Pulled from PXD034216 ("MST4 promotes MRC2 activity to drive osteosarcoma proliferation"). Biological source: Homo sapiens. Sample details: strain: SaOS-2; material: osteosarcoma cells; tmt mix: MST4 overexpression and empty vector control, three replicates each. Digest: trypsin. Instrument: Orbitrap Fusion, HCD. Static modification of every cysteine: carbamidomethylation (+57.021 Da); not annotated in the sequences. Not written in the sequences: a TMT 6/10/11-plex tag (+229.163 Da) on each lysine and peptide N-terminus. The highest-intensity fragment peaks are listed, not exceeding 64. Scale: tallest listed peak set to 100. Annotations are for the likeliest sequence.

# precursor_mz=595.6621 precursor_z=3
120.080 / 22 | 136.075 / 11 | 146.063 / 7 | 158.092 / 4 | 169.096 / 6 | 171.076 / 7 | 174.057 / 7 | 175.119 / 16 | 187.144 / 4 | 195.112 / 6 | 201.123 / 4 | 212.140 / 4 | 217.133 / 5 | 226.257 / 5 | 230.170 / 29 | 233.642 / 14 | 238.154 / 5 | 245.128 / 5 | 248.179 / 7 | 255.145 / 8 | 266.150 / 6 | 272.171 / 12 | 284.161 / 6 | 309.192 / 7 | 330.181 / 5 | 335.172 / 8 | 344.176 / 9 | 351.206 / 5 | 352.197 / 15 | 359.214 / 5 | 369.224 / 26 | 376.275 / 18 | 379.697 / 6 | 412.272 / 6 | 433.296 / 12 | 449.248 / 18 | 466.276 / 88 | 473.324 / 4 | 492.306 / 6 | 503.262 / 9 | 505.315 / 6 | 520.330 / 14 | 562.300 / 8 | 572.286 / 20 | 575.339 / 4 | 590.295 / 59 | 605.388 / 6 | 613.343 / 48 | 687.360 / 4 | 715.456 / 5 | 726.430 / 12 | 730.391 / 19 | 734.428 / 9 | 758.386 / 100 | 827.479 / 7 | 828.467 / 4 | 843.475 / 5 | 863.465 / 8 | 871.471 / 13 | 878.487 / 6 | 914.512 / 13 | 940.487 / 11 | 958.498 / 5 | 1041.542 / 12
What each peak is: y1 175.12 | y2 272.17 | y3 369.22 | y4 466.28 | y4^2 233.64 | y5 613.34 | y6 726.43 | y7 827.48 | y8 914.51 | b1 359.21 | b3 503.26 | b4 590.30 | b5 687.36 | b6 758.39 | b7 871.47 | b8 958.50 | y1-17 158.09 | y2-17 255.15 | y3-17 352.20 | y4-17 449.25 | b4-18 572.29 | b8-18 940.49 | b9-18 1041.54 | a4 562.30 | a6 730.39 | a7 843.48 | int(PA) 169.10 | int(PP) 195.11 | int(LS) 201.12 | int(FP-28) 217.13 | int(FP) 245.13 | immonium F 120.08 | whole tag 230.17
Leading candidate: EGSSPALSTLFPPPR, confident
Modified residues: only the fixed ones
Molecular formula: C78[13C]4H130N19[15N]O24
Intensity explained: 74%
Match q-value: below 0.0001
Protein: Solute carrier family 12 member 9 (SLC12A9, Q9BXP2)
Location: 656-670
Protein's organism: Homo sapiens
Order not fixed by the main ion series: G2-S3